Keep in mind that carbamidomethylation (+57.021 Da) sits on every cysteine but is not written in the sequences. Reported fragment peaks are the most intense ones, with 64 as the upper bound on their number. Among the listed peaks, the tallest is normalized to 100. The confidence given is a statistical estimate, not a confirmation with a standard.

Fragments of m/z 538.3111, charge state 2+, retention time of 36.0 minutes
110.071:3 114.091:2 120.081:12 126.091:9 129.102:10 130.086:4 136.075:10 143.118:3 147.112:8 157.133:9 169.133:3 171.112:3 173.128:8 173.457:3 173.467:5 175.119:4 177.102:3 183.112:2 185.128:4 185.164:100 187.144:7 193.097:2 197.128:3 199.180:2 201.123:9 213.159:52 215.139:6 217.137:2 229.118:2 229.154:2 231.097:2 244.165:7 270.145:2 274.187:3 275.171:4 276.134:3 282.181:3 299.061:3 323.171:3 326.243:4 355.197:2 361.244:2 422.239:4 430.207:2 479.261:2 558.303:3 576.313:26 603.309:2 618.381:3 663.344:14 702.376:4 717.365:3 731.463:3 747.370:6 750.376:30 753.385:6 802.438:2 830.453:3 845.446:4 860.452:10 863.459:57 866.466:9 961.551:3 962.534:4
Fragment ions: y1 (147.112); y3 (275.171); y4 (422.239); y5 (479.261); y6 (576.313); y7 (663.344); y8 (750.376); y9 (863.459); y10 (962.534); b2 (213.159); b3 (326.243); y1-18 (129.102); y1-17 (130.086); y2-17 (201.123); y7-18(2+) (323.171); y9-18 (845.446); a2 (185.164); int FGA (276.134); int PGFGA (430.207); imm. F (120.081)
Sequence: LVLSSPGFGAK, 99%
Mods: none
Error: +0.3 ppm
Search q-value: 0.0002
Measured neutral mass: 1074.608 Da
Residues the ladder does not order: G9-A10

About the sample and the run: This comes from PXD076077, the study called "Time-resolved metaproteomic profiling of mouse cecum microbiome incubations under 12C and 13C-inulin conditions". The proteins were cleaved with trypsin. Instrument: Orbitrap Fusion, HCD.